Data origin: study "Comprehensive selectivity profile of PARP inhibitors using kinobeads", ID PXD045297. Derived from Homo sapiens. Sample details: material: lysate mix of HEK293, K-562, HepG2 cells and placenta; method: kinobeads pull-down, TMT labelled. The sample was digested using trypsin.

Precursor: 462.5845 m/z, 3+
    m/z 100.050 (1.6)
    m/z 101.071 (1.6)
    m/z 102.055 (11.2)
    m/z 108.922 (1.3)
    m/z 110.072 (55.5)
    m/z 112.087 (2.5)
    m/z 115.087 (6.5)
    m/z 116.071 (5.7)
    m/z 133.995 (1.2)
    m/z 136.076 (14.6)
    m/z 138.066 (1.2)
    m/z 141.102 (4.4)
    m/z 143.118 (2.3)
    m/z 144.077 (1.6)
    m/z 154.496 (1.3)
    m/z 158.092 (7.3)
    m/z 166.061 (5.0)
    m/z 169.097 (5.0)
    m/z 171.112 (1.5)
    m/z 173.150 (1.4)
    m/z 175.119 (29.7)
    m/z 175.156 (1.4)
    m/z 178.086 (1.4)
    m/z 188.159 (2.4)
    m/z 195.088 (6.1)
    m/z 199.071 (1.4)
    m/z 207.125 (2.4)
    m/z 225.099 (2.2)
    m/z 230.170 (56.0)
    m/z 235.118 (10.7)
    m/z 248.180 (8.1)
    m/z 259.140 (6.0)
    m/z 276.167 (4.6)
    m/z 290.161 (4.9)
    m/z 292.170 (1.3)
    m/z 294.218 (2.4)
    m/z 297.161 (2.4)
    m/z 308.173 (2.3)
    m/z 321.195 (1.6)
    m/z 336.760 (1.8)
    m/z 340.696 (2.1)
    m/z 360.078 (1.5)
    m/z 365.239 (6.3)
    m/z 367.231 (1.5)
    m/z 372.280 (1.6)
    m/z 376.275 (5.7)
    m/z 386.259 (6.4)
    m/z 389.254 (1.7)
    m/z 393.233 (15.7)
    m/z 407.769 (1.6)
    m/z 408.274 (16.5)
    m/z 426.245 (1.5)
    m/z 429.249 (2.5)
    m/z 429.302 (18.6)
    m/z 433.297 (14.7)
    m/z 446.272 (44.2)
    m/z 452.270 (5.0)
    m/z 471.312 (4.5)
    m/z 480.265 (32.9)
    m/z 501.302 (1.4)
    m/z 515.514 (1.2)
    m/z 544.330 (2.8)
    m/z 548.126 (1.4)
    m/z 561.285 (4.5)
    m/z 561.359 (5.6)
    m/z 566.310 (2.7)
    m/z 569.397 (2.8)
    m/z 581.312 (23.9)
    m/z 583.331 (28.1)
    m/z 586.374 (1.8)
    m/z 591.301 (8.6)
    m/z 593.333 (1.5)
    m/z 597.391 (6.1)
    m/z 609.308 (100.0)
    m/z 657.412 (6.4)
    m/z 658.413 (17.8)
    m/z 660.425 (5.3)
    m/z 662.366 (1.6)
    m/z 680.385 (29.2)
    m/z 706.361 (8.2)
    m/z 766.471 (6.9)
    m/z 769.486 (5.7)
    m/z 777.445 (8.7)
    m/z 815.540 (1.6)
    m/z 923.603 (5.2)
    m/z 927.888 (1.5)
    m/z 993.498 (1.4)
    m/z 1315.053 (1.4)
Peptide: [+229.1629]-YSEPPHGLTR
Confidence in the match: 0.99
Molecular formula: C59[13C]4H97N16[15N]O18
Bond coverage: 9 of 9
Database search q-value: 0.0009
Order taken from the database: none
Labelled peaks: [(609.31, "b3"), (230.17, "intact tag"), (110.07, "H immonium"), (446.27, "y4"), (480.27, "b2"), (175.12, "y1"), (680.39, "y6"), (583.33, "y5"), (581.31, "a3"), (393.23, "b1"), (136.08, "Y immonium"), (102.06, "E immonium"), (235.12, "int(PH)"), (777.45, "y7"), (591.30, "b3-H2O"), (706.36, "b4"), (158.09, "y1-NH3"), (365.24, "a1"), (195.09, "int(HG)"), (259.14, "y2-NH3"), (452.27, "a2"), (276.17, "y2"), (566.31, "y5-NH3"), (429.25, "y4-NH3"), (112.09, "R-NH3 immonium"), (207.13, "int(PH-CO)"), (308.17, "int(HGL)"), (143.12, "int(GL-CO)"), (340.70, "y6++"), (389.25, "y3"), (171.11, "int(GL)"), (292.17, "y5++")]